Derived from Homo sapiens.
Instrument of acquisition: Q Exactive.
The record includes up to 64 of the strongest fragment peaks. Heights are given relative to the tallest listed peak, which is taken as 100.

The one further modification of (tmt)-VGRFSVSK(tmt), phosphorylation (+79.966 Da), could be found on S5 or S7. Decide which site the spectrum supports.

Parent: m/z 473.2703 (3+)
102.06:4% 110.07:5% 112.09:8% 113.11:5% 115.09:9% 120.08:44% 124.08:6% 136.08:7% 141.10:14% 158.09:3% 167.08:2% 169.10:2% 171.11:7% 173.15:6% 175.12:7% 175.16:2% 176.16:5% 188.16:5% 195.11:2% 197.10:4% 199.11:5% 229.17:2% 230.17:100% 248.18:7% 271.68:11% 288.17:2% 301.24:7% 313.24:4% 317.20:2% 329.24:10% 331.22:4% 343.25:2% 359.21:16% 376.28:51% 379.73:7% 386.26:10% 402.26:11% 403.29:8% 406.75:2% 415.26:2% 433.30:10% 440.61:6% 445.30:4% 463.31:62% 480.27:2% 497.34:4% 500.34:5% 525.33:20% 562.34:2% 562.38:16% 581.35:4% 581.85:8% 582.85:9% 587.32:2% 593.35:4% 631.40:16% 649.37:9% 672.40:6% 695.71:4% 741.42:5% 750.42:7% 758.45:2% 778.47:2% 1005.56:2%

It is S5, and not S7, that fits y2 at 463.31 and y3 at 562.38. It is on S5, making the peptide (tmt)-VGRFS(ph)VSK(tmt).

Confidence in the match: 0.99
Assigned peaks:
mz,ion
230.17,cleaved tag
463.31,y2
376.28,y1
120.08,immonium F
525.33,b3-NH3
631.40,y4-H3PO4
562.38,y3
271.68,b3²⁺
386.26,b2
329.24,b1
112.09,immonium R-NH3
379.73,b5-H3PO4²⁺
301.24,a1
672.40,b4-NH3
440.61,parent-H3PO4³⁺
445.30,y2-H2O
758.45,b5-H3PO4
778.47,y5-H3PO4